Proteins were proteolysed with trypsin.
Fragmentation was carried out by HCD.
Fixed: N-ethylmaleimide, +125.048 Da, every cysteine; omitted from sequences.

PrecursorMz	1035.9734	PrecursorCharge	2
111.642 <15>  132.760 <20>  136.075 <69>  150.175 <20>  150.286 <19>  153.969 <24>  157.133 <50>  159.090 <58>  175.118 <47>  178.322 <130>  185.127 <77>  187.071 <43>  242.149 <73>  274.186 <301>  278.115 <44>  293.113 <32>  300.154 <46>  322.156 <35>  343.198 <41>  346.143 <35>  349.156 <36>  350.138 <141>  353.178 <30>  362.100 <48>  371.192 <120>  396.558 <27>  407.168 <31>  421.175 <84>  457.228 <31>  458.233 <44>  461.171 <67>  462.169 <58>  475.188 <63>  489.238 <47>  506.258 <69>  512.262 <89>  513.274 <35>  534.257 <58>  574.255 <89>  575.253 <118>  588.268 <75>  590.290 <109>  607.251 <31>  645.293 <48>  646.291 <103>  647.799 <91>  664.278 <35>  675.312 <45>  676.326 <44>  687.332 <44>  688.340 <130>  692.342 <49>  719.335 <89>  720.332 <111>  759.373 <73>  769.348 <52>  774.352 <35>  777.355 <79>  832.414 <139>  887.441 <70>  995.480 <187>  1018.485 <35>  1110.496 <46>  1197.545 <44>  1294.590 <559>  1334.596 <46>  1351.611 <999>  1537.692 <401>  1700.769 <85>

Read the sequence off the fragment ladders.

For precursor m/z 1035.9734 and charge 2+: neutral mass 2069.932 Da.

y ladder from the C-terminus, baseline water + proton = 19.018:
y1 175.118: +156.100 = R
y2 274.186: +99.068 = V
y(n) 590.290: +316.104 = a stretch that the mass alone does not identify
y(n) 719.335: +129.045 = E
y(n) 832.414: +113.079 = L/I
y(n) 995.480: +163.066 = Y
y(n) 1110.496: +115.016 = D
y(n) 1197.545: +87.049 = S
y(n) 1294.590: +97.045 = P
y(n) 1351.611: +57.021 = G
y(n) 1537.692: +186.081 = W
y(n) 1700.769: +163.077 = Y
From the end of the y ladder to the whole peptide (MH+): 370.17 = a stretch that the mass alone does not identify

b ions read from the N-terminal end; the starting point is a proton (1.007):
b2 185.127: +184.120 = a gap that could be A + L/I
b3 242.149: +57.022 = G
b4 371.192: +129.043 = E
b5 534.257: +163.065 = Y
b6 720.332: +186.075 = W
b7 777.355: +57.023 = G

Result: (184.120 Da)GEYWGPSDYLE(316.104 Da)VR, incomplete where a mass is shown. L = Leu or Ile.

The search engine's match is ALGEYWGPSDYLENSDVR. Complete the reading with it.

184.120: AL, 184.121 by calculation
316.104: NSD, 316.102 by calculation
Whole peptide: calculated 2069.933 Da, measured 2069.932.

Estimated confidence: 99%
Annotated peaks: Imm-Y = 136.075, a2 = 157.133, Imm-W = 159.090, y1 = 175.118, b2 = 185.127, internal-GE = 187.071, b3 = 242.149, y2 = 274.186, internal-EY = 293.113, internal-LGE = 300.154, a4 = 343.198, b4-H2O = 353.178, b4 = 371.192, internal-YWG = 407.168, y4-H2O = 458.233, a5 = 506.258, b5 = 534.257, y5 = 590.290, y11^2 = 647.799, a6 = 692.342, y6 = 719.335, b6 = 720.332, y13^2 = 769.348, b7 = 777.355, y7 = 832.414, y8 = 995.480, y9 = 1110.496, y10 = 1197.545, y11 = 1294.590, b12-H2O = 1334.596, y12 = 1351.611, y13 = 1537.692, y14 = 1700.769